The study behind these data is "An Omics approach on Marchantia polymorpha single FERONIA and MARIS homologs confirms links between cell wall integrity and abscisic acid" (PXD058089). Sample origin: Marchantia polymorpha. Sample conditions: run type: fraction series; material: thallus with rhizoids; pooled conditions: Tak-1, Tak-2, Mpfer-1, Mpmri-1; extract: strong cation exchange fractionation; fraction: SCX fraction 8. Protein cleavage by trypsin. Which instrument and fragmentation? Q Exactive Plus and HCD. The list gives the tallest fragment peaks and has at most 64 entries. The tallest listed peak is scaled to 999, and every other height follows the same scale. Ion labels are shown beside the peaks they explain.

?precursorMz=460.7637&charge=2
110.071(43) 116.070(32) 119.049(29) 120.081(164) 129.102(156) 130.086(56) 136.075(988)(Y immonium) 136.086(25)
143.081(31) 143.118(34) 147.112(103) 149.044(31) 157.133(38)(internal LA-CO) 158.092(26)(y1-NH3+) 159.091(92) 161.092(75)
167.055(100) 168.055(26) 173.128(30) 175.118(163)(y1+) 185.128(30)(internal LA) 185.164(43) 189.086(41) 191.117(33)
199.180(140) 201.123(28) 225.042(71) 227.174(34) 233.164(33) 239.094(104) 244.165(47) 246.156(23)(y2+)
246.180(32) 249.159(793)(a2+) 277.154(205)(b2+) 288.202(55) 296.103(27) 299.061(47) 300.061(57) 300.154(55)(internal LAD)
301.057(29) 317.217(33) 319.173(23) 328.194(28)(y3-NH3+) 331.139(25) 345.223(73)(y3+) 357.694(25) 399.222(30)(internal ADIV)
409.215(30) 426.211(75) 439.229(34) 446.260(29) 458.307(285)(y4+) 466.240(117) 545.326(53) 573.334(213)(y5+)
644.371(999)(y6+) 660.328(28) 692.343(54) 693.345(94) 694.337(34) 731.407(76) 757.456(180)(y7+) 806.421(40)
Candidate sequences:
  YLADIVAR, probability 0.99
Chemical formula: C42H69N11O12; Calculated mass: 919.5127 Da; Precursor error: +0.1 ppm; Matched intensity: 61%; Bond coverage: 7 of 7; Precursor neutral mass: 919.513 Da; Order taken from the database: none
Probably co-isolated: TSWVEGLK (2+, m/z 460.25): y1+ 147.112, b2+ 189.086, y3+ 317.217, y4+ 446.260, y5+ 545.326, y6+ 731.407